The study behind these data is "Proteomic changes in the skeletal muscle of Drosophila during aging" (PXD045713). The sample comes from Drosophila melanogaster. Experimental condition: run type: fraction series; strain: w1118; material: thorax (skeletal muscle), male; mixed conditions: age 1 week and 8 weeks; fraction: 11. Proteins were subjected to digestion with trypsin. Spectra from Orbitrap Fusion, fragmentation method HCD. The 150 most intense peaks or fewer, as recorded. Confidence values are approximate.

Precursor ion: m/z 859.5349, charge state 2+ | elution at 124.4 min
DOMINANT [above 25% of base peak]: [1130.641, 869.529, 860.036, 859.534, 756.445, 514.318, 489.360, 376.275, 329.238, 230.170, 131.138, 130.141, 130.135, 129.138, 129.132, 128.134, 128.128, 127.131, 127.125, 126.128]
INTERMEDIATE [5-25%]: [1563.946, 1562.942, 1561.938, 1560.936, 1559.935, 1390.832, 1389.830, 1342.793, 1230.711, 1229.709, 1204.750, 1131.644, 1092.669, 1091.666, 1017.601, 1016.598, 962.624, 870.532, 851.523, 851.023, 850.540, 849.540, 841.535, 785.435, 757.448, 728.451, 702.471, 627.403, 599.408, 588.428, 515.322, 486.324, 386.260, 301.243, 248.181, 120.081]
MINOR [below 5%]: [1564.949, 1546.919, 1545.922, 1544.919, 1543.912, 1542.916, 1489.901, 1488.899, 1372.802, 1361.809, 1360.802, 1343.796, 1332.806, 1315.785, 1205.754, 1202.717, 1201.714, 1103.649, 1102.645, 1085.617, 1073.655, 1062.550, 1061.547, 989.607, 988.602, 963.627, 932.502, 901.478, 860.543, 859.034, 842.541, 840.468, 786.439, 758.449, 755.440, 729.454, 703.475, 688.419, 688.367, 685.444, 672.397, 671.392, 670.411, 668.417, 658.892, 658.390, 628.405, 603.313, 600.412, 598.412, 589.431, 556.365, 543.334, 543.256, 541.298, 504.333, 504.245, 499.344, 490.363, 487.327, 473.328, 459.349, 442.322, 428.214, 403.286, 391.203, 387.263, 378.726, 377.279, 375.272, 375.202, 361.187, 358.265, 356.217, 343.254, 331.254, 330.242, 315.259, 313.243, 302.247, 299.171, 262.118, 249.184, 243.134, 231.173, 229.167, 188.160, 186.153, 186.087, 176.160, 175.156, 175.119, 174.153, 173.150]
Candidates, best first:
- (+229.16)-VGQIELFNVLK(+229.16): 99%
Elemental formula: C75[13C]8H138N16[15N]2O20 | Mass error: +0.5 ppm | From protein: TBC1 domain family member whacked (wkd, Q9VGL8)
Explained peaks:
y1: 376.28
y2: 489.36
y3: 588.43
y4: 702.47
y5: 849.54
y6: 962.62
y7: 1091.67
y8: 1204.75
y9: 1332.81
y10: 1389.83
b1: 329.24
b2: 386.26
b3: 514.32
b4: 627.40
b5: 756.45
b6: 869.53
b7: 1016.60
b8: 1130.64
b9: 1229.71
b10: 1342.79
y4-NH3: 685.44
y7-H2O: 1073.66
y9-NH3: 1315.79
y9-NH3++: 658.39
y10-NH3: 1372.80
a1: 301.24
a2: 358.27
a3: 486.32
a4: 599.41
a5: 728.45
a6: 841.54
a7: 988.60
a8: 1102.65
a9: 1201.71
prec-NH3++: 851.02
prec++: 859.53
internal GQ: 186.09
internal IE: 243.13
internal FN: 262.12
internal GQI: 299.17
internal IEL: 356.22
internal FNV: 361.19
internal LFN: 375.20
internal GQIE: 428.21
internal ELFN: 504.25
immonium F: 120.08
tag ion: 230.17
reporter ion: 126.13
reporter ion: 127.13
reporter ion: 127.13
reporter ion: 128.13
reporter ion: 128.13
reporter ion: 129.13
reporter ion: 129.14
reporter ion: 130.14
reporter ion: 130.14
reporter ion: 131.14
tag ion iso1: 231.17
a1 iso1: 302.25
b1 iso1: 330.24
y1 iso1: 377.28
b2 iso1: 387.26
a3 iso1: 487.33
y2 iso1: 490.36
b3 iso1: 515.32
y3 iso1: 589.43
a4 iso1: 600.41
b4 iso1: 628.41
y9-NH3++ iso1: 658.89
y4 iso1: 703.48
a5 iso1: 729.45
b5 iso1: 757.45
b5 iso2: 758.45
a6 iso1: 842.54
y5 iso1: 850.54
prec-NH3++ iso1: 851.52
prec++ iso1: 860.04
prec++ iso2: 860.54
b6 iso1: 870.53
y6 iso1: 963.63
a7 iso1: 989.61
b7 iso1: 1017.60
y7 iso1: 1092.67
a8 iso1: 1103.65
b8 iso1: 1131.64
a9 iso1: 1202.72
y8 iso1: 1205.75
b9 iso1: 1230.71
b10 iso1: 1343.80
y10 iso1: 1390.83